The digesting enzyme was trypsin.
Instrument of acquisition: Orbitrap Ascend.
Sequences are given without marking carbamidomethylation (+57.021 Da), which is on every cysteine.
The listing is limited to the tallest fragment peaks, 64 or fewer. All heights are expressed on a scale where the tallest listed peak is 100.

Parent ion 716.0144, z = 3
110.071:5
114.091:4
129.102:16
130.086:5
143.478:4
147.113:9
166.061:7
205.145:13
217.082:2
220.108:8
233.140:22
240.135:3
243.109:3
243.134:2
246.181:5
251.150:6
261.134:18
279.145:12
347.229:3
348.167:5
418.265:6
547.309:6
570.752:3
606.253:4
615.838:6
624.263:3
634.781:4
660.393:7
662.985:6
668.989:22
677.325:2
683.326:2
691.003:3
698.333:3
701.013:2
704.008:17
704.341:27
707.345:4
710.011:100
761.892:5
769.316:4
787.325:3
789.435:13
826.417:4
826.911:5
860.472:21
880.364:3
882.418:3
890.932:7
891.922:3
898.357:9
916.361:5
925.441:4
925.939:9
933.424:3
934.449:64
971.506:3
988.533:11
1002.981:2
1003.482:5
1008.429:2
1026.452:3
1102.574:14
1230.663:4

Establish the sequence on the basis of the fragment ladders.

Precursor record: m/z 716.0144 | charge 3+ | neutral mass 2145.021 Da.

Take water plus a proton (19.018) as the start and read the y series from the C-terminus:
y1 147.113: +128.095 = K
y2 246.181: +99.068 = V
y3 347.229: +101.048 = T
y4 418.265: +71.036 = A
y5 547.309: +129.044 = E
y6 660.393: +113.084 = L/I
y7 789.435: +129.042 = E
y8 860.472: +71.037 = A
y9 988.533: +128.061 = Q
y10 1102.574: +114.041 = N
y11 1230.663: +128.089 = K
Subtracting the last y ion from MH+: 915.37 = a gap that this step does not resolve

Start at 1.007 (a proton) and follow the b series from the N-terminus:
b? 279.145: +278.138 = a gap that this step does not resolve
b? 624.263: +345.118 = a gap that this step does not resolve
b? 787.325: +163.062 = Y
b? 916.361: +129.036 = E

Result: [278.138 Da][345.118 Da]YEKNQAELEATVK, incomplete where a mass is shown. Each L may be isoleucine.

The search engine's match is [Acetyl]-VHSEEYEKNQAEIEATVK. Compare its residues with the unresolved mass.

278.138 Da is [Acetyl]-VH, whose residues add up to 278.138.
345.118 Da is SEE, whose residues add up to 345.117.
Its calculated mass is 2145.023 Da, and the precursor gives 2145.021.

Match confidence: 85%
Assigned peaks: 147.113 -> y1, 246.181 -> y2, 347.229 -> y3, 418.265 -> y4, 547.309 -> y5, 660.393 -> y6, 789.435 -> y7, 860.472 -> y8, 988.533 -> y9, 1102.574 -> y10, 1230.663 -> y11, 615.838 -> y11^2, 761.892 -> y13^2, 826.417 -> y14^2, 890.932 -> y15^2, 934.449 -> y16^2, 1002.981 -> y17^2, 668.989 -> y17^3, 279.145 -> b2, 624.263 -> b5, 787.325 -> b6, 916.361 -> b7, 129.102 -> y1-H2O, 130.086 -> y1-NH3, 971.506 -> y9-NH3, 882.418 -> y15-NH3^2, 925.441 -> y16-H2O^2, 925.939 -> y16-NH3^2, 261.134 -> b2-H2O, 348.167 -> b3-H2O, 606.253 -> b5-H2O, 769.316 -> b6-H2O, 898.357 -> b7-H2O, 1026.452 -> b8-H2O, 570.752 -> b9-H2O^2, 634.781 -> b10-H2O^2, 114.091 -> a1, 251.150 -> a2, 710.011 -> parent-H2O^3, 217.082 -> internal SE, 243.109 -> internal NQ, 243.134 -> internal EI, 110.071 -> immonium H, 1003.482 -> y17^2 13C